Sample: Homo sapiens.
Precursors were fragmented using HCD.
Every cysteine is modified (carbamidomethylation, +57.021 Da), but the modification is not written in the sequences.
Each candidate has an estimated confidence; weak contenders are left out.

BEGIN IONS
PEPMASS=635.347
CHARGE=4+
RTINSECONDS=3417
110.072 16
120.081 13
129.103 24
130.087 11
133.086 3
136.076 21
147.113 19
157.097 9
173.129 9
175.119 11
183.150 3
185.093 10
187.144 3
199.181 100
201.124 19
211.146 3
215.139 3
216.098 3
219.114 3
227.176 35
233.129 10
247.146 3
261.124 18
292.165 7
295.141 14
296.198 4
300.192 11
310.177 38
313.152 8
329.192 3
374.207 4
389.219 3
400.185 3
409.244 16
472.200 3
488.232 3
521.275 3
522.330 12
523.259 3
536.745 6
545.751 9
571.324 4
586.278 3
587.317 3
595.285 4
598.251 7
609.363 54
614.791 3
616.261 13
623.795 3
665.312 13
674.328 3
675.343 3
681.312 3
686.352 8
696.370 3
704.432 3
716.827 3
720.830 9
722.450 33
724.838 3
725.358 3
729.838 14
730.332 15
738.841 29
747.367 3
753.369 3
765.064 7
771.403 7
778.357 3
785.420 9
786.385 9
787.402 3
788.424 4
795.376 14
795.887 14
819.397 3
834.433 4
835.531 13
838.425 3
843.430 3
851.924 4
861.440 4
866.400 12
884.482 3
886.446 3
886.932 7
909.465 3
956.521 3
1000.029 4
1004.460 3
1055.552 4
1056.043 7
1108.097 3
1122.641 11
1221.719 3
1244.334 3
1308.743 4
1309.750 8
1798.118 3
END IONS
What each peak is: {"imm(H)": 110.07, "y_1-H2O": 129.10, "y_1-NH3": 130.09, "imm(Y)": 136.08, "y_1": 147.11, "int. VG": 157.10, "int. LS-CO": 173.13, "int. LP-CO": 183.15, "int. PS": 185.09, "a_2": 199.18, "int. LS": 201.12, "int. LP": 211.15, "int. SQ": 216.10, "b_2": 227.18, "y_2-H2O": 292.17, "int. PSQ-H2O": 295.14, "int. SLV": 300.19, "y_2": 310.18, "int. PSQ": 313.15, "int. PSQS": 400.19, "y_3": 409.24, "y_4": 522.33, "y_5": 609.36, "int. PSQSTD": 616.26, "y_6-H2O": 704.43, "y_6": 722.45, "b_15++": 787.40, "y_7": 835.53, "b_16++": 851.92, "y_17++": 956.52, "y_18++": 1000.03, "y_19-NH3++": 1055.55, "y_10": 1122.64, "y_11": 1221.72, "y_12": 1308.74, "y_12 isotope": 1309.75}
Plausible peptides:
* ILPSQSTDLHHSVGTELLSLVYK at M+1 - good
Share of listed intensity explained: 59%; Organism: Homo sapiens; Observed mass: 2537.359 Da (M+1 peak); Residues whose order the peaks leave open: P3-Q5, T7-H11, G14-T15